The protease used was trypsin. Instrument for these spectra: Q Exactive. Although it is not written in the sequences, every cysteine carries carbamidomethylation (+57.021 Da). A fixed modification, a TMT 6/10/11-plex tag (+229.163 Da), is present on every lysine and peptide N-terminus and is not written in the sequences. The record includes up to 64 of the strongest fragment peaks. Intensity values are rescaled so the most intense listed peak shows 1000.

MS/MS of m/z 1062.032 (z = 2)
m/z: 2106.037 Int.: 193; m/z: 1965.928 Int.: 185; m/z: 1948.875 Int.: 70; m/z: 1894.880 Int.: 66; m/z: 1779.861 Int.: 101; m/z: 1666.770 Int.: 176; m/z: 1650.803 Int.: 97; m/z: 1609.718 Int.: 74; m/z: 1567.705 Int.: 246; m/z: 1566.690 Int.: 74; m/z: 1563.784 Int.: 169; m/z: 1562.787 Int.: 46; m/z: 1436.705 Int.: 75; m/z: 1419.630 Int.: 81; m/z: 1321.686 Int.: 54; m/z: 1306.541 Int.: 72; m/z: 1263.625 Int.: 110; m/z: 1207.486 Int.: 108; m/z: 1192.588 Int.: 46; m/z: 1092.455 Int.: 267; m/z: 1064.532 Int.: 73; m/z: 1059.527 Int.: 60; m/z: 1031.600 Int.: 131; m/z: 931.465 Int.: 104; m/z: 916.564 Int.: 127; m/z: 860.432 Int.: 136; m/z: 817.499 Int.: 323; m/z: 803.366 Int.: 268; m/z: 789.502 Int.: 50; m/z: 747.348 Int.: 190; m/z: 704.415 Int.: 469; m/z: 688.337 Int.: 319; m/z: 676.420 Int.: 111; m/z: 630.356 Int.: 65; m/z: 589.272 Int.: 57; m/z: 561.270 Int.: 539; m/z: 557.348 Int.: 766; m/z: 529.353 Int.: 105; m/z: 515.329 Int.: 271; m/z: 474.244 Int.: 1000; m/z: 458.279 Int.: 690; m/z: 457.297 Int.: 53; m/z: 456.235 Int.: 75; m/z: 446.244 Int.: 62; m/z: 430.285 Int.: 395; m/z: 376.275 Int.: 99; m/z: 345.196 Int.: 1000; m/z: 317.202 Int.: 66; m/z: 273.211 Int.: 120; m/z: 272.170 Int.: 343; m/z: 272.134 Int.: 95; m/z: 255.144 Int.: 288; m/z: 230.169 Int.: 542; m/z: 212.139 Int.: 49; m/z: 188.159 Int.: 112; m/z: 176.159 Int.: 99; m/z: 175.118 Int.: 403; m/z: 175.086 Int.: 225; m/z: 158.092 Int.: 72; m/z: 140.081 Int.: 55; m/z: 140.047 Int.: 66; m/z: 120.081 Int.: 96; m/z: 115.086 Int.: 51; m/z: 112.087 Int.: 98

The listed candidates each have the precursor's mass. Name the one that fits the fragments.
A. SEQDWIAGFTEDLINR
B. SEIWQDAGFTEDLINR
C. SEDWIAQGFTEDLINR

Candidate C, SEDWIAQGFTEDLINR. b and y ions matched in the spectrum: 9 for A, 9 for B and 14 for C.

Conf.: 99%
Explained peaks:
175.118  y1
515.329  y4
630.356  y5
1064.532  y9
1192.588  y10
1562.787  y13
317.202  b1
446.244  b2
561.270  b3
747.348  b4
860.432  b5
931.465  b6
1059.527  b7
1263.625  b9
158.092  y1-NH3
272.134  y2-NH3
112.087  Imm-R-NH3
120.081  Imm-F
230.169  tag ion